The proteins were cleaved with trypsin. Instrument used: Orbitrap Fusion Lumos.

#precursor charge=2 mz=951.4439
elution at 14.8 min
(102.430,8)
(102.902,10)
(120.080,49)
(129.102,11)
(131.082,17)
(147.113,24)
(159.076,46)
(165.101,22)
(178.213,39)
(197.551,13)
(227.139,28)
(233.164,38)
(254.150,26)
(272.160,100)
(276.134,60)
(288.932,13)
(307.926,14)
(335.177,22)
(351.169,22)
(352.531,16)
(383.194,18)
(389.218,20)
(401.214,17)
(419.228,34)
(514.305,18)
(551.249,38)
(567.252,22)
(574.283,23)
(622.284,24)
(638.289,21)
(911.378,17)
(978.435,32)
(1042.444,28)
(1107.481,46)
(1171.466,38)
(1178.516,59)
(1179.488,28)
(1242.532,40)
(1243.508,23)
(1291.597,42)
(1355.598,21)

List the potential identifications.
SALFQLAEM(+15.99)C(+57.02)LASEGMK
Estimated probability: 0.95

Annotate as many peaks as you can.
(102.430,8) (?)
(102.902,10) (?)
(120.080,49) (Imm-F)
(129.102,11) (y1-H2O)
(131.082,17) (a2)
(147.113,24) (y1)
(159.076,46) (b2)
(165.101,22) (?)
(178.213,39) (?)
(197.551,13) (?)
(227.139,28) (?)
(233.164,38) (?)
(254.150,26) (b3-H2O)
(272.160,100) (b3)
(276.134,60) (int. FQ)
(288.932,13) (?)
(307.926,14) (?)
(335.177,22) (y3)
(351.169,22) (?)
(352.531,16) (?)
(383.194,18) (?)
(389.218,20) (int. LFQ)
(401.214,17) (b4-H2O)
(419.228,34) (b4)
(514.305,18) (?)
(551.249,38) (y5)
(567.252,22) (?)
(574.283,23) (?)
(622.284,24) (y6)
(638.289,21) (?)
(911.378,17) (?)
(978.435,32) (y9-CH4SO)
(1042.444,28) (y9)
(1107.481,46) (y10-CH4SO)
(1171.466,38) (?)
(1178.516,59) (y11-CH4SO)
(1179.488,28) (?)
(1242.532,40) (?)
(1243.508,23) (?)
(1291.597,42) (y12-CH4SO)
(1355.598,21) (y12)